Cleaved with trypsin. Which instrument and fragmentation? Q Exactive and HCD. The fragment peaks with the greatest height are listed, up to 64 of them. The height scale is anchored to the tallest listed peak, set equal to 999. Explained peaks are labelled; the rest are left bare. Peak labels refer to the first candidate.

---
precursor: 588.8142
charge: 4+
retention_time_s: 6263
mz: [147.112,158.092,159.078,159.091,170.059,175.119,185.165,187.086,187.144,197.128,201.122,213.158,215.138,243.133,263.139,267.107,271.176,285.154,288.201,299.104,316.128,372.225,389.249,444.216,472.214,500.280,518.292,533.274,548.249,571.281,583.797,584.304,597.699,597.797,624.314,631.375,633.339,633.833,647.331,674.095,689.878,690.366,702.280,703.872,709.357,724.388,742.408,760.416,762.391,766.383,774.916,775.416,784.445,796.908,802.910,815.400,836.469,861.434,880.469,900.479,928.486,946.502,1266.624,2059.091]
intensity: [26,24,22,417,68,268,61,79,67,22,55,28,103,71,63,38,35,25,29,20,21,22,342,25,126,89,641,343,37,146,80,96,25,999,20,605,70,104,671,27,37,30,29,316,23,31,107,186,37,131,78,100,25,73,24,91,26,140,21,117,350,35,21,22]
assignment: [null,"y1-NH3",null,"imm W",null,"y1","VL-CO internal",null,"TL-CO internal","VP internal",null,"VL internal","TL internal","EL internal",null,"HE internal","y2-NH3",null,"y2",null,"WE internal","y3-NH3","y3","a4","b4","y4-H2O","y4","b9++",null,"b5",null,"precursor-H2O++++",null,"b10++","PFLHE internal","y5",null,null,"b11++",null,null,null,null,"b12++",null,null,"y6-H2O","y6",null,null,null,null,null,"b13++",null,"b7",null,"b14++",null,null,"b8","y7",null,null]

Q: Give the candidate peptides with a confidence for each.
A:
  ARDEVPFLHEVLWELETLR: almost certain, 99%